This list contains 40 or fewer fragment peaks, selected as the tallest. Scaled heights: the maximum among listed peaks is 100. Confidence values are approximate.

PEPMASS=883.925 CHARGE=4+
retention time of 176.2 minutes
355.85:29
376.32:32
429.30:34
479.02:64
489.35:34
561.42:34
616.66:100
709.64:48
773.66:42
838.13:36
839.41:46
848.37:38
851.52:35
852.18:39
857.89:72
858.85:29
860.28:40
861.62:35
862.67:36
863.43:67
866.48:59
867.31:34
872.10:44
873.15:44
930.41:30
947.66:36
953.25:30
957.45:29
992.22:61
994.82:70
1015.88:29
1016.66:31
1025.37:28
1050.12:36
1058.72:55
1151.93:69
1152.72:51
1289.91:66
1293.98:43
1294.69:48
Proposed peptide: (tmt)-DIHDFVFQWQEDETNDHEAPMTEIK(tmt) [0.99]
Mods: a TMT 6/10/11-plex tag on the N-terminus and a TMT 6/10/11-plex tag on K25
Elemental formula: C151[13C]8H232N36[15N]2O51S
Calculated mass: 3531.6658 Da
Bonds covered: 10 of 24
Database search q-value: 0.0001
Observed mass: 3531.671 Da
Labelled peaks: 355.85 -> b4 2+, 376.32 -> y1, 429.30 -> b5 2+, 479.02 -> b6 2+, 489.35 -> y2, 616.66 -> b8 2+, 709.64 -> b9 2+, 773.66 -> b10 2+, 838.13 -> b11 2+, 839.41 -> b18 3+ or b5-H2O, 930.41 -> y14 2+, 947.66 -> y6, 994.82 -> y15 2+, 1015.88 -> b23 3+, 1058.72 -> y16 2+, 1151.93 -> y17 2+, 1293.98 -> b19 2+

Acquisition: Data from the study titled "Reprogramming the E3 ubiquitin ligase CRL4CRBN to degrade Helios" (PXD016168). Species: Homo sapiens. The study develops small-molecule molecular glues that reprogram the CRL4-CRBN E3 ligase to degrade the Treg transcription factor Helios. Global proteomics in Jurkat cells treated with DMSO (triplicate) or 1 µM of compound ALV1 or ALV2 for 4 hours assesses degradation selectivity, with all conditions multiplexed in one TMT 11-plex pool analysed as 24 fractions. Recorded for this sample: run type: fraction series; strain: Jurkat; material: cells; health: T-cell acute lymphoblastic leukemia cell line; time: 4 hours; tmt channels: vehicle (DMSO) x3, ALV1 1 µM, ALV2 1 µM; fraction: 19. The proteins underwent trypsin digestion. Instrument and fragmentation method: Orbitrap Fusion Lumos, CID. MS2 resolution: low (0.5 m/z tolerance).